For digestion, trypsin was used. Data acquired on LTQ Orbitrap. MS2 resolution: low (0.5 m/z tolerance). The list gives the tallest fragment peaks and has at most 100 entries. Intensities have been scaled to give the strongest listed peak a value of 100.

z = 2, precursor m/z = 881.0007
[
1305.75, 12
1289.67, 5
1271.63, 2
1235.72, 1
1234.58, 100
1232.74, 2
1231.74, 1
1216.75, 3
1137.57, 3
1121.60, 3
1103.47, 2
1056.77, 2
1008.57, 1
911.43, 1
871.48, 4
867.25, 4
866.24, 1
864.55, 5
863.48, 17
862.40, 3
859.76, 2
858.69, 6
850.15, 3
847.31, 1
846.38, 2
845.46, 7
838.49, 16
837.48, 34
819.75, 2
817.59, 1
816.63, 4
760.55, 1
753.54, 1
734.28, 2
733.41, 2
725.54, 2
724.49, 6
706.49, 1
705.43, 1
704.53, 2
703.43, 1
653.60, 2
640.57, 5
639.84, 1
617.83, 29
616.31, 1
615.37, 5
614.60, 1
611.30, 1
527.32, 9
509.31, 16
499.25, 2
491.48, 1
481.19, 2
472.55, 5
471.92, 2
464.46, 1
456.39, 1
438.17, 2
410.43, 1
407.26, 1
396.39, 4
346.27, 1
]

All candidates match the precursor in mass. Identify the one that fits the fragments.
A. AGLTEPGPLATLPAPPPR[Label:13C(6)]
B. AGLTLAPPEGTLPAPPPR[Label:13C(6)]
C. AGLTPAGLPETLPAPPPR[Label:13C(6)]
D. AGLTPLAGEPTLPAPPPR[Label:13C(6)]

B, i.e. AGLTLAPPEGTLPAPPPR[Label:13C(6)]. The b and y ions that match come to 9 for A, 18 for B, 9 for C and 10 for D.

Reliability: 99%
Assigned peaks: 1234.58: y_12, 837.48: y_8-17, 617.83: y_12^2+, 509.31: b_6-18, 838.49: y_8-17 iso1, 1305.75: y_13, 527.32: b_6, 845.46: y_17^2+, 1289.67: b_14, 640.57: y_6, 1121.60: b_12, 1137.57: y_11, 1216.75: y_12-18, 1103.47: b_12-18, 438.17: b_5-18, 1235.72: y_12 iso1